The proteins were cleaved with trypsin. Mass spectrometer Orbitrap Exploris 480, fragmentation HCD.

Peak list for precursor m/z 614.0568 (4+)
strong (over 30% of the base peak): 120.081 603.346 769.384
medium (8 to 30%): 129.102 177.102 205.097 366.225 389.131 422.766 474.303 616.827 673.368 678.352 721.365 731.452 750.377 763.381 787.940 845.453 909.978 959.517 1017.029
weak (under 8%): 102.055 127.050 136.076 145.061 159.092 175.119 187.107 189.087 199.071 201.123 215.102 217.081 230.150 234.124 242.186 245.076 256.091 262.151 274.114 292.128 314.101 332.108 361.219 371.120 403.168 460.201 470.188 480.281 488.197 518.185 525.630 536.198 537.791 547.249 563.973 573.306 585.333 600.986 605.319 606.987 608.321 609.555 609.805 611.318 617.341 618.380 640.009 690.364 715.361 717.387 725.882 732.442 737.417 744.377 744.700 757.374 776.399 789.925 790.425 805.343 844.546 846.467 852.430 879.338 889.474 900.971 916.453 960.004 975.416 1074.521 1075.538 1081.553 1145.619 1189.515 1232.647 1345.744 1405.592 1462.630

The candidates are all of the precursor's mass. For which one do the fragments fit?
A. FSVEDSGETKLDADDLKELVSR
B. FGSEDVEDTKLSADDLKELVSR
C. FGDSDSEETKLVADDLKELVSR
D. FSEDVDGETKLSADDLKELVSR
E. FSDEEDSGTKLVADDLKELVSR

B - FGSEDVEDTKLSADDLKELVSR.

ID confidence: 99%
Marked peaks:
* 175.119 = y1+
* 262.151 = y2+
* 361.219 = y3+
* 474.303 = y4+
* 603.346 = y5+
* 366.225 = y6++
* 422.766 = y7++
* 480.281 = y8++
* 537.791 = y9++
* 1145.619 = y10+
* 573.306 = y10++
* 1232.647 = y11+
* 616.827 = y11++
* 1345.744 = y12+
* 673.368 = y12++
* 737.417 = y13++
* 787.940 = y14++
* 525.630 = y14+++
* 845.453 = y15++
* 563.973 = y15+++
* 909.978 = y16++
* 606.987 = y16+++
* 959.517 = y17++
* 640.009 = y17+++
* 1017.029 = y18++
* 678.352 = y18+++
* 1081.553 = y19++
* 721.365 = y19+++
* 750.377 = y20+++
* 769.384 = y21+++
* 205.097 = b2+
* 292.128 = b3+
* 536.198 = b5+
* 879.338 = b8+
* 805.343 = b15++
* 585.333 = y5-H2O+
* 608.321 = y11-NH3++
* 900.971 = y16-H2O++
* 518.185 = b5-H2O+
* 177.102 = a2+
* 609.555 = precursor-H2O++++
* 609.805 = precursor-NH3++++
* 127.050 = internal GS-H2O
* 145.061 = internal GS
* 187.107 = internal VS
* 189.087 = internal SE-CO
* 199.071 = internal SE-H2O
* 201.123 = internal LS
* 215.102 = internal DV
* 217.081 = internal SE
* 230.150 = internal TK
* 242.186 = internal KL
* 245.076 = internal ED
* 314.101 = internal SED-H2O
* 332.108 = internal SED
* 389.131 = internal GSED
* 102.055 = Imm-E
* 120.081 = Imm-F